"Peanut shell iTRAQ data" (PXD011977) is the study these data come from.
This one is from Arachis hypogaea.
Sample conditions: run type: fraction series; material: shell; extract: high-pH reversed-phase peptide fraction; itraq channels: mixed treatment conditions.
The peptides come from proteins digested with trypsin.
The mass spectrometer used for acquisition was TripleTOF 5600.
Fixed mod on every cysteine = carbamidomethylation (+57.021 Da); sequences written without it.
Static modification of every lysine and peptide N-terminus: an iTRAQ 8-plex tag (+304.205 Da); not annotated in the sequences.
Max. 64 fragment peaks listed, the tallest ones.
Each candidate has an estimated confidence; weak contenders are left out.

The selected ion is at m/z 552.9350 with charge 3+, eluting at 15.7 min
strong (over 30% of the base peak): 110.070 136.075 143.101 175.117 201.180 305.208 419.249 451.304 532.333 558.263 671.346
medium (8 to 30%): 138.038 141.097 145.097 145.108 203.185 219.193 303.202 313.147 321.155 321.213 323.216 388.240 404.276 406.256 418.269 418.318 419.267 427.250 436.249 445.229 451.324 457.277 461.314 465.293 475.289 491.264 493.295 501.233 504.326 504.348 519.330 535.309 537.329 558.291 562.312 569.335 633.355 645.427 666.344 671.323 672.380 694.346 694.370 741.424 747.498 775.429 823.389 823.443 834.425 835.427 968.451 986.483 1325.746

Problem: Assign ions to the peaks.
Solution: {"y1 +R": 175.117, "y3 +YY": 501.233, "y4 +G": 558.263, "y5 +L": 671.346, "y6 +Y": 834.425, "b1 +T": 406.256, "b2 +S": 493.295, "b4 +SN": 694.370, "b5 +E": 823.389, "b6 +Y": 986.483, "y2-NH3": 321.155, "b2-H2O": 475.289, "b3-H2O": 562.312, "b6-H2O": 968.451, "a2": 465.293, "immonium Y": 136.075, "cleaved tag": 305.208}

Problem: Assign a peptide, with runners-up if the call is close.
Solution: TSSNEYLGYYR [0.99]

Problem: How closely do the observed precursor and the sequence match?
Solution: That is an error of -16.1 ppm, since the calculated m/z is 552.9439.